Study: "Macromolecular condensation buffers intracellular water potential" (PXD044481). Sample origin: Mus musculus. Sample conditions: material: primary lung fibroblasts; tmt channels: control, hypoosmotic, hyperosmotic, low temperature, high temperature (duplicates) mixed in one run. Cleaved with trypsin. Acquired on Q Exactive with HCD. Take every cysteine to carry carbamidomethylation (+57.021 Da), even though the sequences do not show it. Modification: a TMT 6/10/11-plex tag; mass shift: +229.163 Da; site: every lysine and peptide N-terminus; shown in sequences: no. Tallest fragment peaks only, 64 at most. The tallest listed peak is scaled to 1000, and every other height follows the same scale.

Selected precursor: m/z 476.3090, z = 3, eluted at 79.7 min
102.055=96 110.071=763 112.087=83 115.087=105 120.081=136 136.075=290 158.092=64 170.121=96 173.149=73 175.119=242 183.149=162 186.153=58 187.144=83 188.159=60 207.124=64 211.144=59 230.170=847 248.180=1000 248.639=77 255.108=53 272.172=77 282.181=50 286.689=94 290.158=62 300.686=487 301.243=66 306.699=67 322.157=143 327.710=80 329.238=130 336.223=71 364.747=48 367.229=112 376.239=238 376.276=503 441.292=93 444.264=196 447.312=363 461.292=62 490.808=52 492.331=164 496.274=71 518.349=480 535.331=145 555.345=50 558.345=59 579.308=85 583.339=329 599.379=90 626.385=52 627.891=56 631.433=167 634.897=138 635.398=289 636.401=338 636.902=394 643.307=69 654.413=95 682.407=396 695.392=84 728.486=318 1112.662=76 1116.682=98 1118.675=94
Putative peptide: VDRVPLAAK
Confidence in the match: secure
Also possible: -
PTMs: only the fixed ones
Elemental formula: C59[13C]8H117N15[15N]2O16
Calculated monoisotopic mass: 1425.9073 Da
Peak labels: 112.09 [immonium R-NH3], 230.17 [whole tag], 282.18 [internal PLA], 300.69 [b3++], 301.24 [a1], 329.24 [b1], 364.75 [y5++], 376.28 [y1], 444.26 [b2], 447.31 [y2], 490.81 [b7++], 492.33 [y7++], 518.35 [y3], 583.34 [b3-NH3], 631.43 [y4], 682.41 [b4-NH3], 728.49 [y5]